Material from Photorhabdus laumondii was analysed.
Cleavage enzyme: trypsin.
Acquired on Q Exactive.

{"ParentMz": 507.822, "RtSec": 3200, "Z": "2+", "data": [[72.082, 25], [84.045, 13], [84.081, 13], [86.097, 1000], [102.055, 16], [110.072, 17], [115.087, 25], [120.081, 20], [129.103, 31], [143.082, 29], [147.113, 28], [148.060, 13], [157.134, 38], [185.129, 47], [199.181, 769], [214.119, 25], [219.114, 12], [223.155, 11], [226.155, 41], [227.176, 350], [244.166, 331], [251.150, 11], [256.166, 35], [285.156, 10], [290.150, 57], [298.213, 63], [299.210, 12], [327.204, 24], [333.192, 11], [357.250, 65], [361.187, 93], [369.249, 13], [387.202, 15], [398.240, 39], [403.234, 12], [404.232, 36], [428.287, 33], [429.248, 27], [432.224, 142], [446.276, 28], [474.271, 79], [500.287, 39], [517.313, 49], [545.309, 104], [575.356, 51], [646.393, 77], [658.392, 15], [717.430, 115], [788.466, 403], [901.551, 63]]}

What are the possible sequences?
{"LLAAAFALPK": 0.99}

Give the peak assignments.
imm K-NH3 (84.081); imm L/I (86.097); int. AA-CO (115.087); imm F (120.081); y1-H2O (129.103); int. AA (143.082); y1 (147.113); int. LA-CO (157.134); int. LA (185.129); a2 (199.181); int. AAA (214.119); int. AF (219.114); y2-H2O (226.155); b2 (227.176); y2 (244.166); int. LAA (256.166); int. AAF (290.150); b3 (298.213); int. LAAA (327.204); y3 (357.250); int. AAAF (361.187); b4 (369.249); int. AFAL (403.234); y4 (428.287); int. FALP (429.248); y5 (575.356); y6 (646.393); b7 (658.392); y7 (717.430); y8 (788.466); y9 (901.551)

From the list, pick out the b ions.
b2, b3, b4 and b7.

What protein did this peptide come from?
DUF1778 domain-containing protein (GPY51_09385, A0A6L9JLN0), residues 81 to 90.

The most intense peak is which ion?
The ion observed at m/z 86.097 is imm L/I. It represents the immonium ion of leucine or isoleucine.